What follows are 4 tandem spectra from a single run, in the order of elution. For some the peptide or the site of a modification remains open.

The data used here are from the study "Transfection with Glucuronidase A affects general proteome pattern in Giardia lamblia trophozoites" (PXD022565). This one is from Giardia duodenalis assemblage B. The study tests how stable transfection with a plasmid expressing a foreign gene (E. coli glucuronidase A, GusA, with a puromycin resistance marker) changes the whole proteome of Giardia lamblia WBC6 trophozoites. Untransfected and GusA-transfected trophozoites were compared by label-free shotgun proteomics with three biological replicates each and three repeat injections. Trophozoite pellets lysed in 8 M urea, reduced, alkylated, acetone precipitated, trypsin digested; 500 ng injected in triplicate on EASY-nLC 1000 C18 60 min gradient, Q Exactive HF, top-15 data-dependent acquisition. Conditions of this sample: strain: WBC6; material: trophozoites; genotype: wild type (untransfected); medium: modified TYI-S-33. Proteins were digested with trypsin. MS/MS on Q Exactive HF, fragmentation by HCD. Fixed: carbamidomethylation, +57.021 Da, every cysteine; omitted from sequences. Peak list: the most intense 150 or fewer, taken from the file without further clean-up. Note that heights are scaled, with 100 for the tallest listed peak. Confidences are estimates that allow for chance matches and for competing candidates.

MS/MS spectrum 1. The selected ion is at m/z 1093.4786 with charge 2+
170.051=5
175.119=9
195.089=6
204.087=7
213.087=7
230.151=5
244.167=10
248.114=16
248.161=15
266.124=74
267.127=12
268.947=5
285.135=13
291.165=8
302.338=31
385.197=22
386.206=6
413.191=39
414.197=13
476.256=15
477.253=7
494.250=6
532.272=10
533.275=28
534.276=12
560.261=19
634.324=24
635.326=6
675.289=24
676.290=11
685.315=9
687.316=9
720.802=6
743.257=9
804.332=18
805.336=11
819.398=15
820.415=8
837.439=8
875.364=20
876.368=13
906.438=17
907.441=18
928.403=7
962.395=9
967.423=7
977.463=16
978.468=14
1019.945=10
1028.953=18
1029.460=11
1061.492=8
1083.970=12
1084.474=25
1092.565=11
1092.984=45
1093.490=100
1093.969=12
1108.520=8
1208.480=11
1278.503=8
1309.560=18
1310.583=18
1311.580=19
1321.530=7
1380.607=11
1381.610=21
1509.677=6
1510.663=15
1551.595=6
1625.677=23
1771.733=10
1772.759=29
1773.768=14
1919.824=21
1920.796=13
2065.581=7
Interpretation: AGHFFDEASN(deam)MASGQTGPMTK at M+1 [85%]
Measured neutral mass: 2184.943 Da (M+1 peak) | Order taken from the database: A1-G2, G14-Q15, P18-M19, T20-K21
Interpreted peaks: 195.089 int GH, 230.151 y2-H2O, 248.114 b3-H2O, 248.161 y2, 266.124 b3, 267.127 b3 M+1, 285.135 int HF, 385.197 a4, 413.191 b4, 414.197 b4 M+1, 476.256 y4, 533.275 y5, 534.276 y5 M+1, 560.261 b5, 634.324 y6, 635.326 y6 M+1, 675.289 b6, 676.290 b6 M+1, 804.332 b7, 805.336 b7 M+1, 819.398 y8, 875.364 b8, 876.368 b8 M+1, 906.438 y9, 907.441 y9 M+1, 962.395 b9, 977.463 y10, 978.468 y10 M+1, 1019.945 y19-H2O^2, 1028.953 y19^2, 1029.460 y19^2 M+1, 1083.970 precursor-H2O^2, 1084.474 precursor-NH3^2, 1108.520 y11, 1208.480 b11, 1310.583 y13, 1311.580 y13 M+1, 1381.610 y14, 1510.663 y15, 1551.595 b15, 1625.677 y16, 1772.759 y17, 1773.768 y17 M+1, 1919.824 y18

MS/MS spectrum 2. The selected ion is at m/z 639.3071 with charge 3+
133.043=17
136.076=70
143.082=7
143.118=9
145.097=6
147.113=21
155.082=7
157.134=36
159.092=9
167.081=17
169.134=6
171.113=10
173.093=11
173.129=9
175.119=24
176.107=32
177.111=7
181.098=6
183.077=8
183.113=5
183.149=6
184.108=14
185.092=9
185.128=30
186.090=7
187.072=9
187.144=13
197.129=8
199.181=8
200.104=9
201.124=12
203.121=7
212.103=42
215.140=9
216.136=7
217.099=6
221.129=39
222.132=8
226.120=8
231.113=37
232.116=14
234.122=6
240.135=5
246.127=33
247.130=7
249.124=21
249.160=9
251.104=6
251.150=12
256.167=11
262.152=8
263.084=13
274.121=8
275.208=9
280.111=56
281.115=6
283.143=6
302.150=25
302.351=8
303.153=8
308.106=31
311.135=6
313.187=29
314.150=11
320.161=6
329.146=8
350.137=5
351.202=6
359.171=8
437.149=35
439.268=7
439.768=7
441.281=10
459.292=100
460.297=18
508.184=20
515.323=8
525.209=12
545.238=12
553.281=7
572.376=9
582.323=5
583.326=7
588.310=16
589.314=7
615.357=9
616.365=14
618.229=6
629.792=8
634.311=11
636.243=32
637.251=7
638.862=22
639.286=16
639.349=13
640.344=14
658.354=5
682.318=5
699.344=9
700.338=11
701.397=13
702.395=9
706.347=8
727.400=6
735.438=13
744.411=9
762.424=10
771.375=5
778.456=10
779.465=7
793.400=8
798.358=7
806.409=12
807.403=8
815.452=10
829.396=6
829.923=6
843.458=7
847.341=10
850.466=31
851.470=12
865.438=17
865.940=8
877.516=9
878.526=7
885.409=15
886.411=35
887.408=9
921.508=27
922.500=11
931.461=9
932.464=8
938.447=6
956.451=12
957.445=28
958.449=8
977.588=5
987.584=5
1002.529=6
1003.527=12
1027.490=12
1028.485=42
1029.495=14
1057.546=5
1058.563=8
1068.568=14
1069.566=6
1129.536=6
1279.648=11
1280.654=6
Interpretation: CFEAQPNFADYIPSKK at M+1 [99%]
Measured neutral mass: 1914.899 Da (M+1 peak) | Order taken from the database: C1-F2, P6-N7, P13-S14
Interpreted peaks: 133.043 a1, 136.076 immonium Y, 147.113 y1, 275.208 y2, 280.111 a2, 281.115 a2 M+1, 308.106 b2, 311.135 int EAQ-H2O, 313.187 int PSK, 329.146 int EAQ, 350.137 int ADY, 359.171 int PNF, 437.149 b3, 441.281 y4-H2O, 459.292 y4, 460.297 y4 M+1, 508.184 b4, 545.238 int PNFAD, 572.376 y5, 618.229 b5-H2O, 636.243 b5, 637.251 b5 M+1, 735.438 y6, 847.341 b7, 850.466 y7, 851.470 y7 M+1, 921.508 y8, 1068.568 y9, 1069.566 y9 M+1

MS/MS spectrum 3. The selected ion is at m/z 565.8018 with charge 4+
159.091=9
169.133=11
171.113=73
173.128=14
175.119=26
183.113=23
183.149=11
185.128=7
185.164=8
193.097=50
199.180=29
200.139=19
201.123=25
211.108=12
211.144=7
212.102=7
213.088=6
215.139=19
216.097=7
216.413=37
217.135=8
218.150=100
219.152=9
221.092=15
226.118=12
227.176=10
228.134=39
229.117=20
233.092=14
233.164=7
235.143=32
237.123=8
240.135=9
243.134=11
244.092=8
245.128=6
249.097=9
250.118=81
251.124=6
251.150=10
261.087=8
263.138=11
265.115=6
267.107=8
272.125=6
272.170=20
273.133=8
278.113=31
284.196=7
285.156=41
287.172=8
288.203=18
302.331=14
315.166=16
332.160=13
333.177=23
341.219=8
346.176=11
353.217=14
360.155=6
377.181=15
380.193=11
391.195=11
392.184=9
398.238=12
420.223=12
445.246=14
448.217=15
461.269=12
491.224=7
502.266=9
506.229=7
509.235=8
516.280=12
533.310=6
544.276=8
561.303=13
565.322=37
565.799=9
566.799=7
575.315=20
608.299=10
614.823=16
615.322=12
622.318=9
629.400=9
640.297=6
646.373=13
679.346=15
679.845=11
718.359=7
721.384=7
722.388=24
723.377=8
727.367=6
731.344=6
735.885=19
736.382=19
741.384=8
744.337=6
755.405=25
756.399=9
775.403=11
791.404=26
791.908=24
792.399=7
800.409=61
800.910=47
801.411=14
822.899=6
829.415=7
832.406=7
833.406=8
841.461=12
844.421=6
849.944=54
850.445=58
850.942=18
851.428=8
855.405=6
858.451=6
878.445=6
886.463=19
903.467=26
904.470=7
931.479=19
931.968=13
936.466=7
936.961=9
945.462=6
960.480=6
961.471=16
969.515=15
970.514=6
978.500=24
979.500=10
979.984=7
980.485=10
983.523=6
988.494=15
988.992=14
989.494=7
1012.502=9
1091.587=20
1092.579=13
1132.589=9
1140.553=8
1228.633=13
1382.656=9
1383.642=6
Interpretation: LGLNYVEIEHLQQFNKDAK at M+1 [99%]
Measured neutral mass: 2259.178 Da (M+1 peak) | Order taken from the database: L1-G2, A18-K19
Interpreted peaks: 171.113 b2, 200.139 y2-H2O, 201.123 y2-NH3, 218.150 y2, 219.152 y2 M+1, 284.196 b3, 285.156 int GLN, 315.166 y3-H2O, 333.177 y3, 377.181 int NYV, 380.193 int IEH, 391.195 int LNY, 392.184 int YVE, 398.238 b4, 448.217 int GLNY, 461.269 y4, 509.235 int EIEH, 533.310 a5, 544.276 b5-NH3, 561.303 b5, 575.315 y5, 614.823 y10^2, 615.322 y10^2 M+1, 679.346 y11^2, 679.845 y11^2 M+1, 722.388 y6, 727.367 y12-NH3^2, 735.885 y12^2, 736.382 y12^2 M+1, 791.404 y13-H2O^2, 791.908 y13-H2O^2 M+1, 800.409 y13^2, 800.910 y13^2 M+1, 801.411 y13^2 M+2, 833.406 y7-NH3, 849.944 y14^2, 850.445 y14^2 M+1, 850.942 y14^2 M+2, 931.479 y15^2, 960.480 y8-H2O, 961.471 y8-NH3, 978.500 y8, 979.500 y8 M+1, 979.984 y16-NH3^2, 980.485 y16-NH3^2 M+1, 988.494 y16^2, 988.992 y16^2 M+1, 989.494 y16^2 M+2, 1091.587 y9, 1228.633 y10

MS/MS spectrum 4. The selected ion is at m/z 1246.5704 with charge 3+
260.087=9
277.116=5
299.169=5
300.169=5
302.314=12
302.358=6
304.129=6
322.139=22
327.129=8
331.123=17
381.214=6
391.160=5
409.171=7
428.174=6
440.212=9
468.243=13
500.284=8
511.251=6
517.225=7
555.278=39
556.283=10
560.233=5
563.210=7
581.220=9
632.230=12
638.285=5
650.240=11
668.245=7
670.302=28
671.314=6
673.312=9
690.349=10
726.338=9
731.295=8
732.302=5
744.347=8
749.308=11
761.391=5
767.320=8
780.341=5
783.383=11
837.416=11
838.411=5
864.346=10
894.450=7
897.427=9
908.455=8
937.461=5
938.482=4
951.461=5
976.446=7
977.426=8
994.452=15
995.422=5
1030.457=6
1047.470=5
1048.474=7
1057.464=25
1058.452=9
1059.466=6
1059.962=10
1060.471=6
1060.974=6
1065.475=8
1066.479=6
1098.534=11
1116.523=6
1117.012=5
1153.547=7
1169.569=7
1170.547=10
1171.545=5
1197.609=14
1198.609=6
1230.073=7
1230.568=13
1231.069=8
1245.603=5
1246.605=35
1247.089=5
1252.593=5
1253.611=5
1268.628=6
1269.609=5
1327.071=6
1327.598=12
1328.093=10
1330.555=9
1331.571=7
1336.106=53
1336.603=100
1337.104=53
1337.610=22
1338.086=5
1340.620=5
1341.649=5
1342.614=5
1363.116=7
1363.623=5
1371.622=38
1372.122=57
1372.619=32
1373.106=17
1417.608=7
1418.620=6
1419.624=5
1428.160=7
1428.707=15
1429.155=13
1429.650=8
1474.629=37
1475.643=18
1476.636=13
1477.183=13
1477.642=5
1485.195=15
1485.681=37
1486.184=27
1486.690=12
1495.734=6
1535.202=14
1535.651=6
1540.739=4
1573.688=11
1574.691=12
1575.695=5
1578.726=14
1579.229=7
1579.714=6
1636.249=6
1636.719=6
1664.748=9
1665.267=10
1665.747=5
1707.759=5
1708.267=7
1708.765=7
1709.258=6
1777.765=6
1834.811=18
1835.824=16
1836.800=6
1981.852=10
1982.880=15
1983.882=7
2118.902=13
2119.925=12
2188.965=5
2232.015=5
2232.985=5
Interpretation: SYASGDSVNLAPDN(deam)ILHFGGFVGSCICNIDSSFSK at M+1 [75%] / SYASGDSVNLAPDNILHFGGFVGSCICNIDSSFSK at M+2 [10%]
Measured neutral mass: 3736.689 Da (M+1 peak)
Interpreted peaks for the leading candidate: 260.087 int SGD, 299.169 int NLA, 304.129 b3-H2O, 322.139 b3, 331.123 int ASGD, 381.214 y3, 391.160 b4-H2O, 409.171 b4, 440.212 y8-H2O^2, 468.243 y4, 555.278 y5, 556.283 y5 M+1, 563.210 b6-H2O, 581.220 b6, 650.240 b7-H2O, 668.245 b7, 670.302 y6, 749.308 b8-H2O, 767.320 b8, 783.383 y7, 864.346 b9-NH3, 897.427 y8, 976.446 b10-H2O, 977.426 b10-NH3, 994.452 b10, 1047.470 b11-H2O, 1048.474 b11-NH3, 1057.464 y9, 1059.962 y19^2, 1060.471 y19^2 M+1, 1060.974 y19^2 M+2, 1065.475 b11, 1066.479 b11 M+1, 1116.523 y20^2, 1170.547 y10, 1171.545 y10 M+1, 1230.568 y22^2, 1231.069 y22^2 M+1, 1327.598 y24-H2O^2, 1328.093 y24-H2O^2 M+1, 1330.555 y11, 1336.603 y24^2, 1337.104 y24^2 M+1, 1337.610 y24^2 M+2, 1340.620 b26^2, 1363.116 y25-H2O^2, 1363.623 y25-H2O^2 M+1, 1417.608 y12, 1418.620 y12 M+1, 1419.624 y12 M+2, 1474.629 y13, 1475.643 y13 M+1, 1476.636 y13 M+2, 1477.183 y27-NH3^2, 1477.642 y13 M+3, 1485.681 y27^2, 1486.184 y27^2 M+1, 1486.690 y27^2 M+2, 1535.202 y28^2, 1573.688 y14, 1574.691 y14 M+1, 1575.695 y14 M+2, 1578.726 y29^2, 1579.229 y29^2 M+1, 1636.249 y30^2, 1664.748 y31^2, 1777.765 y16, 1834.811 y17, 1835.824 y17 M+1, 1981.852 y18, 2118.902 y19, 2232.015 y20